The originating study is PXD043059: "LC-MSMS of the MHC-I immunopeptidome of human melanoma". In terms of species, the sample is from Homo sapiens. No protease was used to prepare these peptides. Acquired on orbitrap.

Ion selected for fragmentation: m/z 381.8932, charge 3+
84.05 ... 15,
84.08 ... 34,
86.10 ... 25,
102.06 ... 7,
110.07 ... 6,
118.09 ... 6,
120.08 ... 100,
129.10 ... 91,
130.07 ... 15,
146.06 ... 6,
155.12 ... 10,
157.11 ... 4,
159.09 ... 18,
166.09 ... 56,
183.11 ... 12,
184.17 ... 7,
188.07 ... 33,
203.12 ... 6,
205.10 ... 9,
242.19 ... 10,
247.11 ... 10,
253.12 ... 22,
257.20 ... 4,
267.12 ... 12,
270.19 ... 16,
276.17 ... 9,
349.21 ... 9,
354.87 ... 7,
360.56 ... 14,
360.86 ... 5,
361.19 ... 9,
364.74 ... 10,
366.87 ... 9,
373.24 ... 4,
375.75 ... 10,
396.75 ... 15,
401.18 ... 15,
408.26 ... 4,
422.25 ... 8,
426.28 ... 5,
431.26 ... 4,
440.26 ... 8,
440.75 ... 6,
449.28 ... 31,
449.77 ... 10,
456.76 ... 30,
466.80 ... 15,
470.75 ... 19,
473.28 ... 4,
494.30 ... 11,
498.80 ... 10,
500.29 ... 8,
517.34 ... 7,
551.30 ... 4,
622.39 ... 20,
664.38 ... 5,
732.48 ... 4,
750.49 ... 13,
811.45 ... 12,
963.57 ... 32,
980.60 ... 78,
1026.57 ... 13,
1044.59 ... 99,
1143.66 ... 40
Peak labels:
mz,ion
166.09,y1 +F
253.12,y2 +S
494.30,y4 +IK
622.39,y5 +K
750.49,y6 +K
375.75,y6^2
449.28,y7^2 +F
1044.59,y8 +M[Oxidation]
247.11,b2 +VM[Oxidation]
732.48,y6-18
980.60,y8-64
1026.57,y8-18
183.11,b2-64
360.56,prec-64^3
1143.66,prec
84.08,immonium K-17
86.10,immonium L/I
120.08,immonium F
Possible identities:
1) VM[Oxidation]FKKIKSF [almost certain, 99%]
Modifications: oxidation on M2
Molecular formula: C55H90N12O12S
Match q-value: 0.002
Source protein: Thioredoxin-interacting protein (TXNIP, Q9H3M7)
Protein's organism: Homo sapiens